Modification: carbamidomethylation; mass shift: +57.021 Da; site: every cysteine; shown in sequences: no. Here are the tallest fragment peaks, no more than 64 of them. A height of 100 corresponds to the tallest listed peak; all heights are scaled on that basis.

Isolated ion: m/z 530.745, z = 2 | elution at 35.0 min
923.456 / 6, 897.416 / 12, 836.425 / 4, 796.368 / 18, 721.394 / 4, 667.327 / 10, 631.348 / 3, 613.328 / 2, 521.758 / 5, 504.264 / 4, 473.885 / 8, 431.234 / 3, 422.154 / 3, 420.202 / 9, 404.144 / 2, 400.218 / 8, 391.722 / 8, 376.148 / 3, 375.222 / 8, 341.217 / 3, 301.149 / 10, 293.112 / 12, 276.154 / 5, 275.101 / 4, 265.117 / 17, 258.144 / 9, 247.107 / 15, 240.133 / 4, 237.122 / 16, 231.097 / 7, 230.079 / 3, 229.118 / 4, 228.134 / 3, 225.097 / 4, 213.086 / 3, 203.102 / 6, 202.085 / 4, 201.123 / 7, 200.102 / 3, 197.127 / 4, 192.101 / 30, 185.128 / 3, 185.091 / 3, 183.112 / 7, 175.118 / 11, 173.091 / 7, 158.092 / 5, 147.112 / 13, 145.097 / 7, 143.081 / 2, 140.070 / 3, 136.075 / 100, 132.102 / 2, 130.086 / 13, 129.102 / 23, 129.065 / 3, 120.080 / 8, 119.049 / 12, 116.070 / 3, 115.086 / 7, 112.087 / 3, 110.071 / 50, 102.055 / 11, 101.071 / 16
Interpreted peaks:
mz,ion
102.055,imm(E)
129.102,y1-H2O
130.086,y1-NH3
136.075,imm(Y)
147.112,y1
201.123,internal-EV-CO
203.102,internal-TE-CO
213.086,internal-TE-H2O
229.118,internal-EV
231.097,internal-TE
237.122,a2
247.107,b2-H2O
258.144,y2-H2O
265.117,b2
275.101,internal-EY-H2O
276.154,y2
293.112,internal-EY
375.222,y3
376.148,b3-H2O
404.144,internal-EYE-H2O
422.154,internal-EYE
504.264,y4
667.327,y5
796.368,y6
897.416,y7
Leading candidate: YTEYEVEK, probability 99%
Intensity explained: 54%
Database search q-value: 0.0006
Organism: Brugia malayi
Measured neutral mass: 1059.475 Da
Residues whose order the peaks leave open: none

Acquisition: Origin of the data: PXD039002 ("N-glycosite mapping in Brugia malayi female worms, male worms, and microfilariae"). The sample under study is from Brugia malayi. The sample: material: microfilariae; time: microfilariae; treatment: PNGase F deglycosylation in 18O water; extract: total tryptic peptides (no enrichment). enzyme=trypsin. Which instrument and fragmentation? Q Exactive and HCD.